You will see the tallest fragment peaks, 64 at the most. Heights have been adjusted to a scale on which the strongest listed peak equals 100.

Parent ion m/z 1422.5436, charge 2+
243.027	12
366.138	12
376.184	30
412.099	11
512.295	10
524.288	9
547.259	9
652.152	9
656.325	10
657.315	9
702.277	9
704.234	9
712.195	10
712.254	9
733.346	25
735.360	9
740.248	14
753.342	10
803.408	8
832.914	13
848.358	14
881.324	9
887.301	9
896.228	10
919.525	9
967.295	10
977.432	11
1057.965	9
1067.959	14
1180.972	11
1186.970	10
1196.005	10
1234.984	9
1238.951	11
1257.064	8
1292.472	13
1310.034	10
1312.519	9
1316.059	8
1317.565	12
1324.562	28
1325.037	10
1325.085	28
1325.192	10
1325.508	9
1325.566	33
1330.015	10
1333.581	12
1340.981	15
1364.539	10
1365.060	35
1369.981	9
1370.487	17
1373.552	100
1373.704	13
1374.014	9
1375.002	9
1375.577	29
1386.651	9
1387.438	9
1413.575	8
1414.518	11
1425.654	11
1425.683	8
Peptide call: GEGGS(+79.97)EDGS(+79.97)EDGLPEGIHLDKNDDGGK 0.60
Precursor neutral mass: 2843.073 Da
Ions assigned:
376.184  y4
712.195  b7
733.346  y7
832.914  y16 2+
848.358  y8
1057.965  y20-H2O 2+
1234.984  b23 2+
1292.472  b24 2+
1340.981  b26-NH3 2+
1373.552  p-H3PO4 2+

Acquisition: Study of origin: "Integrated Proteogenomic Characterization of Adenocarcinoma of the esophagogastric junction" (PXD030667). The origin of the sample is Homo sapiens. Cleaved with trypsin. Note that the instrument was autoflex.